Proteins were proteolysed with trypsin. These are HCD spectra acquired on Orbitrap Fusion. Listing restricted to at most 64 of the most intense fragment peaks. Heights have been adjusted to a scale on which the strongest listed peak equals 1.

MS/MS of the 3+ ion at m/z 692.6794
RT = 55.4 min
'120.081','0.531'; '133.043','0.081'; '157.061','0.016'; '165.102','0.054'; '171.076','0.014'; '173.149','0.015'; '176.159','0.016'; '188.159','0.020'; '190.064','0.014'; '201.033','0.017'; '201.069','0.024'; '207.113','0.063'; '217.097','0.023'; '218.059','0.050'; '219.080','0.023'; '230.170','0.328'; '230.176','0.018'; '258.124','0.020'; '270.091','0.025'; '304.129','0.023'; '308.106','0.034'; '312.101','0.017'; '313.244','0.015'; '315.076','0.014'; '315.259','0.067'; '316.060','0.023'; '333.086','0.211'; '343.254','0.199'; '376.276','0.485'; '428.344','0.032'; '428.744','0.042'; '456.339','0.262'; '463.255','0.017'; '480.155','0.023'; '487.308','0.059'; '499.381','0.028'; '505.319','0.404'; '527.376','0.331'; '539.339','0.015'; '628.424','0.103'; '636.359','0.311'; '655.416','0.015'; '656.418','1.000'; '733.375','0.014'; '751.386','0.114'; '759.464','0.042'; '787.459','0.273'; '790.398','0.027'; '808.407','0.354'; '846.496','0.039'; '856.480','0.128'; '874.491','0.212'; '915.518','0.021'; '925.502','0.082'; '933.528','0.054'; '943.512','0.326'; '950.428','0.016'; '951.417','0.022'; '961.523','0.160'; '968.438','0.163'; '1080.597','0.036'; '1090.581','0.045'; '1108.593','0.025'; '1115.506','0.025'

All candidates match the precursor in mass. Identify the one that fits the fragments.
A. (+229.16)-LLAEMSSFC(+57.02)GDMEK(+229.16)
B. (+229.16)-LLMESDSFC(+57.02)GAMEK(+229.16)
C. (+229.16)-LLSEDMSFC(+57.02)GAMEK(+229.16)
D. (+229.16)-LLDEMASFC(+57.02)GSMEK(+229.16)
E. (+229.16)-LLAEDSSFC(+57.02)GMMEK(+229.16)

A

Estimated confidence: 99%
Fragment ions:
m/z 120.08: immonium F
m/z 133.04: immonium C(cam)
m/z 190.06: internal C(+57.02)G-28
m/z 201.07: internal MS-18
m/z 218.06: internal C(+57.02)G
m/z 219.08: internal MS
m/z 230.17: cleaved tag
m/z 308.11: internal FC(+57.02)
m/z 315.26: a1
m/z 333.09: internal C(+57.02)GD
m/z 343.25: b1
m/z 376.28: y1
m/z 428.34: a2
m/z 456.34: b2
m/z 480.16: internal FC(+57.02)GD
m/z 487.31: y2-18
m/z 499.38: a3
m/z 505.32: y2
m/z 527.38: b3
m/z 628.42: a4
m/z 636.36: y3
m/z 656.42: b4
m/z 733.38: y4-18
m/z 751.39: y4
m/z 759.46: a5
m/z 787.46: b5
m/z 790.40: y5-18
m/z 808.41: y5
m/z 846.50: a6
m/z 856.48: b6-18
m/z 874.49: b6
m/z 933.53: a7
m/z 943.51: b7-18
m/z 950.43: y6-18
m/z 951.42: y6-17
m/z 961.52: b7
m/z 968.44: y6
m/z 1080.60: a8
m/z 1090.58: b8-18
m/z 1108.59: b8
m/z 1115.51: y7